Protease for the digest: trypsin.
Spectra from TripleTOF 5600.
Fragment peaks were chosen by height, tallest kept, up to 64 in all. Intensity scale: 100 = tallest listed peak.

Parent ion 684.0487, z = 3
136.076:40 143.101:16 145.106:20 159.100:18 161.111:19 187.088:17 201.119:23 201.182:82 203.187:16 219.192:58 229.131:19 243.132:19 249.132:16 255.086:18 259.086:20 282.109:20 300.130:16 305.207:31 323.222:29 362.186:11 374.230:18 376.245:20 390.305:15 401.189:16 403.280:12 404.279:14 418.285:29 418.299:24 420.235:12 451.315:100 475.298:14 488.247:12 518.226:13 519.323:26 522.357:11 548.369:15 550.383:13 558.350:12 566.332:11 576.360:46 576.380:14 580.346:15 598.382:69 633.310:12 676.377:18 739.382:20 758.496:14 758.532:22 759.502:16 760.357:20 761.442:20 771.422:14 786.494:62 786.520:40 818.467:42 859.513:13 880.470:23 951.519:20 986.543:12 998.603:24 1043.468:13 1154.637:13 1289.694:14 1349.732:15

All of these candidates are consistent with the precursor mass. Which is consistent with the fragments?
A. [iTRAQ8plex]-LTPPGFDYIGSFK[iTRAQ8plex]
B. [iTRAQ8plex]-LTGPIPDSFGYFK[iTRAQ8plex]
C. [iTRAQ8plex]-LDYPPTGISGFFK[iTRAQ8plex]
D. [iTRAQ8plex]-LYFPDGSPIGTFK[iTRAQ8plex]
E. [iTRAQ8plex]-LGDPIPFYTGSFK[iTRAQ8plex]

(B)
Matched b and y ions stand at 3 for A, 8 for B, 3 for C, 3 for D and 3 for E.

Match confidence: 0.99
Assigned peaks: imm(Y) = 136.076, a1 = 390.305, b1 = 418.299, y1 = 451.315, a3 = 548.369, b3-H2O = 558.350, b3 = 576.360, y2 = 598.382, y3 = 761.442, b5 = 786.494, y4 = 818.467, b10 = 1289.694